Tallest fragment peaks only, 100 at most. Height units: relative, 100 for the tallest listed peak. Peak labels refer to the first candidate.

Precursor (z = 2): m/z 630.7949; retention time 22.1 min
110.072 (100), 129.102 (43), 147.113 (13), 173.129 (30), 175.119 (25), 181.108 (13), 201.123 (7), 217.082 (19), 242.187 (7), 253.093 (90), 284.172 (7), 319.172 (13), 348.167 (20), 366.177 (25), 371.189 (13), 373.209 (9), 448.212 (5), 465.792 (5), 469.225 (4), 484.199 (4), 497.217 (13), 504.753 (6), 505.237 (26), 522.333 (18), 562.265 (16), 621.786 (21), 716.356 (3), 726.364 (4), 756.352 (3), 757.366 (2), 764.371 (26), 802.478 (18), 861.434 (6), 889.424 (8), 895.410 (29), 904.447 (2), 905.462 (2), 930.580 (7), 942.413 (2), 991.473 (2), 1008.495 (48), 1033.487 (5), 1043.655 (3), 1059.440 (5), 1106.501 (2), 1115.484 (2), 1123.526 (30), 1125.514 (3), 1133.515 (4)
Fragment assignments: 175.119 = y1 +R, 319.172 = y3 +GS, 448.212 = y4 +E, 505.237 = y5 +G, 764.371 = y7 +MK, 895.410 = y8 +M, 1008.495 = y9 +L, 504.753 = y9^2, 1123.526 = y10 +D, 562.265 = y10^2, 253.093 = b2 +HD, 366.177 = b3 +L, 497.217 = b4 +M, 756.352 = b6 +MK, 942.413 = b8 +GE, 991.473 = y9-NH3, 1106.501 = y10-NH3, 348.167 = b3-H2O, 469.225 = a4, 621.786 = precursor-H2O^2, 110.072 = imm(H)
Leading candidate: HDLMMKGEGSR [0.99]
Modifications: none | Elemental formula: C50H85N17O17S2 | Calculated monoisotopic mass: 1259.5751 Da | Error: +0.1 ppm | Explained intensity: 66% | Cleavages seen: 8 of 10 | From protein: Cleavage and polyadenylation specificity factor subunit 2 (Cpsf2, O35218) | Neutral mass: 1259.575 Da | Residues whose order the peaks leave open: M5-K6, G9-S10

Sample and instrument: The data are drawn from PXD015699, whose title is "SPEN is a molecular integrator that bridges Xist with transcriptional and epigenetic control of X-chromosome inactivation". This one is from Mus musculus. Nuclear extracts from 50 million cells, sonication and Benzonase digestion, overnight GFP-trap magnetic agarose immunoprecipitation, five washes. The sample: material: nuclear extract; extract: GFP-trap immunoprecipitate. Peptides were produced with trypsin as the protease. Acquired on Q Exactive HF-X with HCD.